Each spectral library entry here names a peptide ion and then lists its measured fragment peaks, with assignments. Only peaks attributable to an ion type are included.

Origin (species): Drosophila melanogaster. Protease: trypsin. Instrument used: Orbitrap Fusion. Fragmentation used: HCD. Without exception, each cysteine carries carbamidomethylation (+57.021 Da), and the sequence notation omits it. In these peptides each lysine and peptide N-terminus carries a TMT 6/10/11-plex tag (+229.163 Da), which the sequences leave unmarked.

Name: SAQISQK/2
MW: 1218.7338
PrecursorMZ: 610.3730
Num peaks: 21
230.170 100 whole tag
289.207 9 a(1)
317.202 17 b(1)
360.244 6 a(2)
376.275 30 y(1)
388.239 19 b(2)
487.308 3 y(2)-NH3
488.303 10 a(3)
504.334 10 y(2)
516.298 44 b(3)
591.366 32 y(3)
601.862 5 p-NH3++
629.381 21 b(4)
698.405 3 b(5)-H2O
704.449 13 y(4)
716.413 13 b(5)
815.486 3 y(5)-NH3
826.464 4 b(6)-H2O
832.509 7 y(5)
844.473 9 b(6)
903.547 11 y(6)
Est. probability: 0.99